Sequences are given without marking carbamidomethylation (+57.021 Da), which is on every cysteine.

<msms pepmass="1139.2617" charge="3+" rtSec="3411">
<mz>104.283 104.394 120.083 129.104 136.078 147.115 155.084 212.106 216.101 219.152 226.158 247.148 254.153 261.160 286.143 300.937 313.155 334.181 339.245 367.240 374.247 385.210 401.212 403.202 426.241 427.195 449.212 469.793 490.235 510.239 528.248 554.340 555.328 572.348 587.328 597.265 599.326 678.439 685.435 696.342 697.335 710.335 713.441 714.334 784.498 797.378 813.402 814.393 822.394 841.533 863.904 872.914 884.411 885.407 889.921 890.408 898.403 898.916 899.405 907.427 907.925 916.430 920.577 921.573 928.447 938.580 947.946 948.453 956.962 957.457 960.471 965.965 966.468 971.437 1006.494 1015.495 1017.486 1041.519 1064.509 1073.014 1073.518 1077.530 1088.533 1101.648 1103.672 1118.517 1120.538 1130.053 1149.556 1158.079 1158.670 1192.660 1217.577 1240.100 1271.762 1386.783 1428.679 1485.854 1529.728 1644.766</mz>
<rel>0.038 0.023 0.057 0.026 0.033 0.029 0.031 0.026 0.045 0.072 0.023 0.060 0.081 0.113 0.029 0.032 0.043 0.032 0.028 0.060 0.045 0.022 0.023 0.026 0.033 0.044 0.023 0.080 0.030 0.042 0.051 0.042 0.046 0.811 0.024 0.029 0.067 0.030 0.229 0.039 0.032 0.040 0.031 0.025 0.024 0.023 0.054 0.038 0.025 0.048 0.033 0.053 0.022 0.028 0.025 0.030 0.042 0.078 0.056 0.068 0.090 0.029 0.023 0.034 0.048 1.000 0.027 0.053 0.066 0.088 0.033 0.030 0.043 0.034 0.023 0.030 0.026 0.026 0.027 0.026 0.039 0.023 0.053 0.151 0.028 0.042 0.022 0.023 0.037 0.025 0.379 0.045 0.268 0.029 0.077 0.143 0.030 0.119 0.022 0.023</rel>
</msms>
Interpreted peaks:
m/z 938.580: y9+
m/z 572.348: y5+
m/z 1158.670: y11+
m/z 1217.577: b12+
m/z 685.435: y6+
m/z 1101.648: y10+
m/z 1386.783: y13+
m/z 1485.854: y14+
m/z 261.160: y2+
m/z 907.925: b18-NH3++
m/z 957.457: b19-NH3++
m/z 254.153: internal PGV
m/z 469.793: y9++
m/z 1271.762: y12+
m/z 219.152: a2+
m/z 907.427: b18-H2O++
m/z 956.962: b19-H2O++
m/z 247.148: b2+
m/z 367.240: internal PGVL
m/z 120.083: immonium F
m/z 813.402: b8+
m/z 872.914: b17++
m/z 1088.533: b11+
m/z 528.248: internal PNTNT
m/z 841.533: y8+
m/z 555.328: y5-NH3+
m/z 216.101: internal NT
m/z 374.247: y3+
m/z 966.468: b19++ iso1
m/z 313.155: internal PNT
m/z 554.340: y5-H2O+
m/z 1073.518: b21++ iso1
m/z 1149.556: b23-NH3++
m/z 863.904: b17-H2O++
m/z 426.241: internal PTLN
m/z 136.078: immonium Y
m/z 960.471: b9+
m/z 334.181: b3+
m/z 155.084: internal PG
m/z 965.965: b19++
m/z 1015.495: b20++
m/z 490.235: b5-H2O+
m/z 1428.679: b14+
m/z 147.115: y1+
m/z 286.143: internal DLG
m/z 916.430: b18++
m/z 1064.509: b21-NH3++
m/z 1073.014: b21++
m/z 212.106: internal PN
m/z 129.104: y1-H2O+
m/z 1017.486: b10+
m/z 403.202: b4-H2O+
m/z 822.394: b16++
m/z 784.498: y7+
m/z 401.212: internal SVVD
m/z 920.577: y9-H2O+
m/z 1006.494: b20-H2O++
m/z 449.212: internal DLGY
m/z 1529.728: b15+
Best match: VFSSSPAHFGAEPNTNTSVVDLGYPGVLPTLNK
Estimated probability: 99%
Not ruled out: none in contention
Mods: none; Molecular formula: C154H235N39O49; Precursor error: +15.7 ppm; Intensity explained: 79%; Bond coverage: 25 of 32; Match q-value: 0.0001; Protein: Aspartyl/glutamyl-tRNA(Asn/Gln) amidotransferase subunit B (gatB, A0A1D2LXJ6); Position in protein: 21-53; Precursor neutral mass: 3414.763 Da

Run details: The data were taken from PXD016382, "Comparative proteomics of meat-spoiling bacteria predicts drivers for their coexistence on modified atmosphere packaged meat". Experimental condition: material: bacterial cells; medium: meat simulation medium; time: exponential growth phase. Enzyme: trypsin. The instrument was Q Exactive HF-X, and the fragmentation method was HCD.